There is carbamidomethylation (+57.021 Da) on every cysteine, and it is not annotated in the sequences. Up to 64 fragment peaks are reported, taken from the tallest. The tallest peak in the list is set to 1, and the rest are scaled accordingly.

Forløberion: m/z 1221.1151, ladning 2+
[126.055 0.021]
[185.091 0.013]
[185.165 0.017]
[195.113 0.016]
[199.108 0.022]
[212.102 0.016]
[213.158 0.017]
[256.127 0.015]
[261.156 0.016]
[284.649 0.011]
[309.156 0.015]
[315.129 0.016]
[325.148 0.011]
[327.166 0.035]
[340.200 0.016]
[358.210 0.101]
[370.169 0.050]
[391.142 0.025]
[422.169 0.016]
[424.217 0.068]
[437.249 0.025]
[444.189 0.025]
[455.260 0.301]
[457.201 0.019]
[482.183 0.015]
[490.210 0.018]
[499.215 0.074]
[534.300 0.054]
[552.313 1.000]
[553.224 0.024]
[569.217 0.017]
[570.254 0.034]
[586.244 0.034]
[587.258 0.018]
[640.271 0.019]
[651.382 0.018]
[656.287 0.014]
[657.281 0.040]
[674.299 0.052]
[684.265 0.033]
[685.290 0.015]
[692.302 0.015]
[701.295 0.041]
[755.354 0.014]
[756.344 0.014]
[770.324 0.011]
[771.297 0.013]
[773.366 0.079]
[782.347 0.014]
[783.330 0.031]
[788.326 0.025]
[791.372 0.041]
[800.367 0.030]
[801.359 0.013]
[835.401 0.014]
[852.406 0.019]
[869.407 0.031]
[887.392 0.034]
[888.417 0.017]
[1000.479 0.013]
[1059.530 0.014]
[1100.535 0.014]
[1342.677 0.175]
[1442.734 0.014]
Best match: VISPTGNEAMVPSVCFTVPPPNK
Confidence: 0.90
PTMs: only the fixed ones | Formula: C108H173N27O33S2 | Calculated monoisotopic mass: 2440.2131 Da | Precursor error: +1.1 ppm | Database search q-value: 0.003 | Measured neutral mass: 2440.216 Da
Peak annotations: 185.09 int(SP) | 185.17 a2 | 195.11 int(PP) | 199.11 int(PT) | 212.10 int(PN) | 213.16 b2 | 256.13 int(PTG) | 261.16 y2 | 309.16 int(PPN) | 315.13 int(NEA) | 340.20 y3-H2O | 358.21 y3 | 370.17 int(PTGN) | 437.25 y4-H2O | 444.19 int(PSVC) | 455.26 y4 | 499.22 int(PTGNE) | 552.31 y5 | 570.25 int(PTGNEA) | 651.38 y6 | 692.30 int(PSVCFT) | 852.41 b9-NH3 | 1000.48 b10 | 1059.53 y9 | 1342.68 y12

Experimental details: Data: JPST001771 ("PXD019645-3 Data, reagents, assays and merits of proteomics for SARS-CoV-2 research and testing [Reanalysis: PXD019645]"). Sample conditions: material: cells. Digestion enzyme: trypsin. Which instrument? Orbitrap Fusion Lumos.